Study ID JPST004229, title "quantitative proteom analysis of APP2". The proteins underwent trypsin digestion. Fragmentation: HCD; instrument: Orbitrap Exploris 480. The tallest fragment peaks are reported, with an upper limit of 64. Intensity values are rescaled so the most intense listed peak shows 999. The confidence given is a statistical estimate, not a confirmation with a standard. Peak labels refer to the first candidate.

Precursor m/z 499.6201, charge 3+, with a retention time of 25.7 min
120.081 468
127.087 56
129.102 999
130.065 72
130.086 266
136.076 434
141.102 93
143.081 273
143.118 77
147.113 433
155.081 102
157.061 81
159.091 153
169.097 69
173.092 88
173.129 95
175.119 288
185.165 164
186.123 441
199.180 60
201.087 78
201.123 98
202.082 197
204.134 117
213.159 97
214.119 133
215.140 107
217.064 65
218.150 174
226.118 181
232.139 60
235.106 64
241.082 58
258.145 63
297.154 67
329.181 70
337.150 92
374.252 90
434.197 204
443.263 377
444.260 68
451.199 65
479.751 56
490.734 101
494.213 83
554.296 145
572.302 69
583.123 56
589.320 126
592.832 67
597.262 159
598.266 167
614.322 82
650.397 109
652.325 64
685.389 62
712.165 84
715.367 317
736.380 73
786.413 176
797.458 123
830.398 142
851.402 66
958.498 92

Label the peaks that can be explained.
y1 +K at 147.113, y3 +AR at 374.252, y6 +PED at 715.367, y7 +D at 830.398, y8 +K at 958.498, y8^2+ at 479.751, y10^2+ +LI at 592.832, b2 +NV at 214.119, y1-H2O at 129.102, y1-NH3 at 130.086, b11-NH3^2+ at 589.320, a2 at 186.123

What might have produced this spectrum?
NVVLIKDPEDARK, confident, 98%

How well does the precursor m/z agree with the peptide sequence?
The m/z calculates to 499.6192, so the error is +1.8 ppm.

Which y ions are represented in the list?
y1, y3, y6, y7, y8 and y10.